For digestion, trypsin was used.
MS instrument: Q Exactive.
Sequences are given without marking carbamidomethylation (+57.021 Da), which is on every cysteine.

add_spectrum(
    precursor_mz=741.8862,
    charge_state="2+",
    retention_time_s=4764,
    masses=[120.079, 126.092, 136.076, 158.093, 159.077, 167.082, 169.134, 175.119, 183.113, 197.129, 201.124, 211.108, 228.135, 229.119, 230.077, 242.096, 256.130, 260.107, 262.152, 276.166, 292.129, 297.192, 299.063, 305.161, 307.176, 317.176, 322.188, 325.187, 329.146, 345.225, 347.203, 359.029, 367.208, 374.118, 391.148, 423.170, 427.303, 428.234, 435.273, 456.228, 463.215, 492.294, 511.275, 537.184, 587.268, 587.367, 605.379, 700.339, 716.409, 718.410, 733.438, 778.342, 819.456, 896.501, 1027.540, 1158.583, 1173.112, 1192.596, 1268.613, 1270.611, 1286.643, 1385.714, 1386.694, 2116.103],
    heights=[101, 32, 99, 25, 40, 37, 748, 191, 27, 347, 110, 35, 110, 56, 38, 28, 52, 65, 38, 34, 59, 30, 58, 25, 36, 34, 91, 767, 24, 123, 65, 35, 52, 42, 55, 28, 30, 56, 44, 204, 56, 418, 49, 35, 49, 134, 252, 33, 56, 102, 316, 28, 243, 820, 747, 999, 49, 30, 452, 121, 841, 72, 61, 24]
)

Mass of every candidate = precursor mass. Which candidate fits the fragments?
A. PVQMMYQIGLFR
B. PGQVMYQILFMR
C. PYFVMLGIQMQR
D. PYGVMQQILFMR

It is A, PVQMMYQIGLFR. b and y ions matched to peaks: 15 for A, 2 for B, 2 for C and 2 for D.

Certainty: 99%
Peaks accounted for:
mz,ion
120.079,immonium F
136.076,immonium Y
158.093,y1-NH3+
169.134,a2+
175.119,y1+
197.129,b2+
228.135,int(VQ)
260.107,int(QM)
292.129,int(YQ)
297.192,a3+
305.161,y2-NH3+
307.176,b3-H2O+
322.188,y2+
325.187,b3+
391.148,int(QMM)
423.170,int(MYQ)
428.234,a4+
435.273,y3+
456.228,b4+
492.294,y4+
587.268,b5+
605.379,y5+
716.409,y6-NH3+
733.438,y6+
896.501,y7+
1027.540,y8+
1158.583,y9+
1286.643,y10+
1385.714,y11+